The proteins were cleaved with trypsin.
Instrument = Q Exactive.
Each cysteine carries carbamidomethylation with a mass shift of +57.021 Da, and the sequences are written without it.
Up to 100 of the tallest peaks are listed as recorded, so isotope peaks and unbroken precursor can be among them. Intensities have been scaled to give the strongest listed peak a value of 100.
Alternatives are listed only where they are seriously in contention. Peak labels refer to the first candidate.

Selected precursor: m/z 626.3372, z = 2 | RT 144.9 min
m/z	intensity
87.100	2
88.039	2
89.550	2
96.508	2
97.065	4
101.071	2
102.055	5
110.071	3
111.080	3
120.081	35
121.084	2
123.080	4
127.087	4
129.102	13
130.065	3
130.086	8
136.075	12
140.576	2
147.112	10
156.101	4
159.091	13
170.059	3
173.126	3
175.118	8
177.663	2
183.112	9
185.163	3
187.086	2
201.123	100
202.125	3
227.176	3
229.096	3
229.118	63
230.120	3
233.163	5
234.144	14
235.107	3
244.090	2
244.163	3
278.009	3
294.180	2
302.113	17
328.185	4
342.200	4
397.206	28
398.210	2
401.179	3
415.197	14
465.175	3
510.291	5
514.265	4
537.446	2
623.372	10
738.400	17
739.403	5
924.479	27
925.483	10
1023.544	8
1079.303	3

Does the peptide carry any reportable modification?
None.

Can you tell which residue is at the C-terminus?
Lysine, K.

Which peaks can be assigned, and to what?
mz,ion
147.11,y1
234.14,y2
397.21,y3
510.29,y4
623.37,y5
738.40,y6
924.48,y7
1023.54,y8
229.12,b2
328.19,b3
514.27,b4
129.10,y1-18
130.09,y1-17
88.04,a1
201.12,a2
227.18,internal LI
302.11,internal WD
342.20,internal DLI
401.18,internal VWD
415.20,internal WDL
136.08,Y immonium
159.09,W immonium
202.13,a2 M+1
230.12,b2 M+1
398.21,y3 M+1
739.40,y6 M+1
925.48,y7 M+1

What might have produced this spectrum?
{"DLVWDLIYSK": "99%"}

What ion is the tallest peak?
The peak at m/z 201.123 is assigned to a2, which represents the first 2 residues (DL), charge 1+, minus CO.